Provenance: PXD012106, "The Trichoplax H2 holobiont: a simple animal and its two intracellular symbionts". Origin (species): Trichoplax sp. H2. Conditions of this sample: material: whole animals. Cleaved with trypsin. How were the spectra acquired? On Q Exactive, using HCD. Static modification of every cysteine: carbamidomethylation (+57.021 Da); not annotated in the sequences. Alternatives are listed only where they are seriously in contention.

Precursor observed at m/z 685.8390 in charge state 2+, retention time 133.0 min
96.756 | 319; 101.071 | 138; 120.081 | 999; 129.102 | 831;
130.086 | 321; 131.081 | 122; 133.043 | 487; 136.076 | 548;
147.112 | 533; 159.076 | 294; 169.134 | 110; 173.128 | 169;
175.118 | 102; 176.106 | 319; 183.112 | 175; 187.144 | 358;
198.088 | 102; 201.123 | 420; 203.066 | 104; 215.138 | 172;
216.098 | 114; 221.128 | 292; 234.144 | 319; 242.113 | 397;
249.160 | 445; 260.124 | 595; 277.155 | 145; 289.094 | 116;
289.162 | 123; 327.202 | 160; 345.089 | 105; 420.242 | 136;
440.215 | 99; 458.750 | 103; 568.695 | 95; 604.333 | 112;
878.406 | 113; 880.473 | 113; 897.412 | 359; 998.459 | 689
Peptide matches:
  TGTLTTNMMSVSK | 99%
Chemical formula: C55H99N15O21S2
Error: +3.9 ppm
Matched intensity: 41%
Backbone bonds with an ion: 7 of 12
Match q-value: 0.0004
Protein: Calcium-transporting ATPase (TRIADDRAFT_28963, B3S4L8)
Peaks accounted for:
129.102,y1-H2O
130.086,y1-NH3
131.081,a2
147.112,y1
159.076,b2
234.144,y2
242.113,b3-H2O
260.124,b3
420.242,y4
897.412,y8
998.459,y9